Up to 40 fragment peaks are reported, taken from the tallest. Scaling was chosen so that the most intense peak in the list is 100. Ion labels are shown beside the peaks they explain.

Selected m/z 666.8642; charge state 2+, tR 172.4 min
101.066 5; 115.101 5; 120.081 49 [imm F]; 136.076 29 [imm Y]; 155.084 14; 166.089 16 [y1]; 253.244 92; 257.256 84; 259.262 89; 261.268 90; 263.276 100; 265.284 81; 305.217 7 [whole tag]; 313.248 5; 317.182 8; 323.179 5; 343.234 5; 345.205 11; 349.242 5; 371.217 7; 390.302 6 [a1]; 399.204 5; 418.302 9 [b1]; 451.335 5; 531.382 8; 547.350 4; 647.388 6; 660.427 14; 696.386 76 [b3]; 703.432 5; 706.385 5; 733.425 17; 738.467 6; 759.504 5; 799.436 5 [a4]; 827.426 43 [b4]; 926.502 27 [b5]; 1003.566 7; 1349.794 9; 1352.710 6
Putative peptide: [TMTpro]-LYDMVLQF, near certain
PTMs: a TMTpro tag on the N-terminus
Elemental formula: C57[13C]7H98N10[15N]2O16S
Precursor mass error: +1.4 ppm
Share of listed intensity explained: 27%
Bonds covered: 5 of 7
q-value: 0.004

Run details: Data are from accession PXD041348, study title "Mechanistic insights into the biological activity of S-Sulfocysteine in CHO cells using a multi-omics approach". The sample material stems from Cricetulus griseus. Sample conditions: run type: fraction series; strain: CHO-K1 GS; material: cells; extract: tryptic peptides, high pH reversed-phase fraction; fraction: fraction 3. enzyme=trypsin. Instrument: timsTOF Pro.